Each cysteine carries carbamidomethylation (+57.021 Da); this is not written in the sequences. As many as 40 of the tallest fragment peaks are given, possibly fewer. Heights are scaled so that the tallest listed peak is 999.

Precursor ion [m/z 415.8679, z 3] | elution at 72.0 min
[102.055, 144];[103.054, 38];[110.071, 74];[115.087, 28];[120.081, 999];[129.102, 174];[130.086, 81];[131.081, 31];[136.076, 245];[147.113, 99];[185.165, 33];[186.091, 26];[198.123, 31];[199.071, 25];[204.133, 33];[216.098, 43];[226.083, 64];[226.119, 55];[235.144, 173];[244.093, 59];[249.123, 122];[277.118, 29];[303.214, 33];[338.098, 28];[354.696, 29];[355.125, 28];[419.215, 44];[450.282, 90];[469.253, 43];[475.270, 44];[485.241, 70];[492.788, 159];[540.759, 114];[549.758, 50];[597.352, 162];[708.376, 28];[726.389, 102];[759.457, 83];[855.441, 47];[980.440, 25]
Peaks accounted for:
y1 +K	147.11
y2 +R	303.21
y3 +F	450.28
y4 +F	597.35
y5 +E	726.39
y6 +E	855.44
y7^2 +N	485.24
y8^2 +E	549.76
b2 +FE	277.12
y1-H2O	129.10
y1-NH3	130.09
y5-H2O	708.38
y5-H2O^2	354.70
y6-H2O^2	419.22
y8-H2O^2	540.76
a2	249.12
EN-CO internal	216.10
EN-H2O internal	226.08
EN internal	244.09
imm E	102.06
imm F	120.08
Match: FENEEFFRK
Posterior probability: 0.99
Calculated mass: 1244.5826 Da
Bond coverage: 8 of 8
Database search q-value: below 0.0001
Protein: Core-binding factor subunit beta (CBFB, Q13951)
Organism: Homo sapiens
Order not shown by the fragments: none

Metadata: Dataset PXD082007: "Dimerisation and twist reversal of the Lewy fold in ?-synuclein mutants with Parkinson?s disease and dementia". Sample: Homo sapiens. Sample conditions: material: brain; extract: sarkosyl-insoluble fraction; clinical group: Parkinson's disease; method: label-free LC-MS/MS, Q Exactive Plus. Proteins were digested with trypsin. Fragmentation = HCD.